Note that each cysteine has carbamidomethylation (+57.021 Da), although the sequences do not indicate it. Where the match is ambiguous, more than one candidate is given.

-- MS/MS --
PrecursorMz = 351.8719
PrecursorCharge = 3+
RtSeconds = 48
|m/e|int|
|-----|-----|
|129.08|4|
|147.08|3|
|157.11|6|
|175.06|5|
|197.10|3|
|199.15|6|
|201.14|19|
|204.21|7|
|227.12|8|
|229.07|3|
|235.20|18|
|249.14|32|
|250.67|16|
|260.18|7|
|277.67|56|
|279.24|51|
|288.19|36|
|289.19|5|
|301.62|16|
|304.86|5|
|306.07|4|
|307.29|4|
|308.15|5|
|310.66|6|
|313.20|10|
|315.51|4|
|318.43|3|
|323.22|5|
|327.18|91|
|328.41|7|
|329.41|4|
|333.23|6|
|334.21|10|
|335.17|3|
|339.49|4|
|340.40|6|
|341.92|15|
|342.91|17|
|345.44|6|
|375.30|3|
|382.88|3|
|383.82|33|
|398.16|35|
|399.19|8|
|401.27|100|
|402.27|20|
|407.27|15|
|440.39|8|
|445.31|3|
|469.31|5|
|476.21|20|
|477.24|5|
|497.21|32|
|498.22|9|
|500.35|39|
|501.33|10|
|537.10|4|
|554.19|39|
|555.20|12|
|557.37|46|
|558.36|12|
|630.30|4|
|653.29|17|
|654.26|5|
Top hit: no peptide assigned
Precursor neutral mass: 1052.594 Da

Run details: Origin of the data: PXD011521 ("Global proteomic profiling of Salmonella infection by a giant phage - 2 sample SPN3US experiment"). Digestion enzyme: trypsin. MS/MS acquired on LTQ Orbitrap Velos. Fragment masses are of low resolution, good to about 0.5 m/z.